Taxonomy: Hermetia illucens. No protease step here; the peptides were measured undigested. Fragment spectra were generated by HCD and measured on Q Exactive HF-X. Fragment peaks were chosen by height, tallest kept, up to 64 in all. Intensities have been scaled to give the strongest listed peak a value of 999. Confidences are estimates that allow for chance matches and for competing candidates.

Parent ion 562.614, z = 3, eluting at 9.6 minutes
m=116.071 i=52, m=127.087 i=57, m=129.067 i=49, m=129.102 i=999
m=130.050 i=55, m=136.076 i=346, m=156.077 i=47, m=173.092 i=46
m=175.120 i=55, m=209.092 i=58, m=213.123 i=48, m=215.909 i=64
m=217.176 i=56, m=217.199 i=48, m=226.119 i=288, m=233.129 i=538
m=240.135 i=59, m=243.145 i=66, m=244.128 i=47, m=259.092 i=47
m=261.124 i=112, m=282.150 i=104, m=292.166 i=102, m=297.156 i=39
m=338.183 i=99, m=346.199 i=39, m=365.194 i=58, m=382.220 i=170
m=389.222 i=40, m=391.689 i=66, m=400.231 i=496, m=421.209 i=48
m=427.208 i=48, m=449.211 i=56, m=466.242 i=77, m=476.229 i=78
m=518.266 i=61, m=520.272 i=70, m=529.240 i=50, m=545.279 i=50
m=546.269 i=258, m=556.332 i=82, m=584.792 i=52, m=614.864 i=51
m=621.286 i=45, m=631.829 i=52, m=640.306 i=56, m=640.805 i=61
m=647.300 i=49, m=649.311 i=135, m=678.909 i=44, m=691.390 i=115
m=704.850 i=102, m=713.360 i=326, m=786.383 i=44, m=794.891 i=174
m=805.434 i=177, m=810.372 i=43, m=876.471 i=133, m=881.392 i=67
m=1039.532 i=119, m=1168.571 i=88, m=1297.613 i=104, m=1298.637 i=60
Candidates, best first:
1. PYKEEYANKPQRY - 99%
Modifications: none; Calculated monoisotopic mass: 1684.8209 Da; Precursor neutral mass: 1684.820 Da
Fragment ions: 338.18 is y2, 466.24 is y3, 282.15 is y4 2+, 691.39 is y5, 346.20 is y5 2+, 805.43 is y6, 876.47 is y7, 1039.53 is y8, 520.27 is y8 2+, 1168.57 is y9, 584.79 is y9 2+, 1297.61 is y10, 649.31 is y10 2+, 713.36 is y11 2+, 794.89 is y12 2+, 261.12 is b2, 389.22 is b3, 518.27 is b4, 647.30 is b5, 810.37 is b6, 449.21 is y3-NH3, 546.27 is y4-NH3, 640.31 is y10-H2O 2+, 640.81 is y10-NH3 2+, 704.85 is y11-NH3 2+, 786.38 is y12-NH3 2+, 233.13 is a2, 226.12 is internal PQ, 243.15 is internal NK, 259.09 is internal EE, 292.17 is internal YK, 382.22 is internal PQR, 421.21 is internal YKE, 136.08 is imm. Y